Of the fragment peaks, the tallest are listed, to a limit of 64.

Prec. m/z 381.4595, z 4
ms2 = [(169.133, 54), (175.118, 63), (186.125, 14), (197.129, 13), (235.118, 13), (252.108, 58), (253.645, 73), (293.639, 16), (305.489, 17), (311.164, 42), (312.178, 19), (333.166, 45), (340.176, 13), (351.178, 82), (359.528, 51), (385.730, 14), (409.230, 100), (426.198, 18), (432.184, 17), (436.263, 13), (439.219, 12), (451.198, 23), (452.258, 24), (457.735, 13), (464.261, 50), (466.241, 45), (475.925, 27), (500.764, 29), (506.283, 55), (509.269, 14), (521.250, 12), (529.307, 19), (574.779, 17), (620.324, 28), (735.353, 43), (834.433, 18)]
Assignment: HNVIKPVDNPPHR
Confidence in the match: firm, 99%
PTMs: none | Molecular formula: C67H107N23O18 | Theoretical neutral mass: 1521.8164 Da | Intensity explained: 78% | Cleavages seen: 11 of 12 | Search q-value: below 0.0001 | Order taken from the database: H1-N2
Marked peaks: 169.133: PV-28 internal | 175.118: y1 | 197.129: PV internal | 235.118: PH internal | 252.108: b2 | 253.645: y4^2+ | 311.164: y8^3+ | 312.178: y2 | 333.166: b3-18 | 351.178: b3 | 385.730: b7-18^2+ | 409.230: y3 | 426.198: PVDN internal | 452.258: b8^2+ | 457.735: y8-17^2+ | 464.261: b4 | 466.241: y8^2+ | 500.764: b9-17^2+ | 506.283: y4 | 509.269: b9^2+ | 620.324: y5 | 735.353: y6 | 834.433: y7

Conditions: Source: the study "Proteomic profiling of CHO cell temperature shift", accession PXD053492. Species sampled: Cricetulus griseus. The sample: strain: CHO-K1 (monoclonal antibody producing); material: cells; medium: SFM-II; treatment: 37 °C (no shift). Digestion enzyme: trypsin. The measurements used Orbitrap Eclipse as the mass spectrometer and HCD for fragmentation.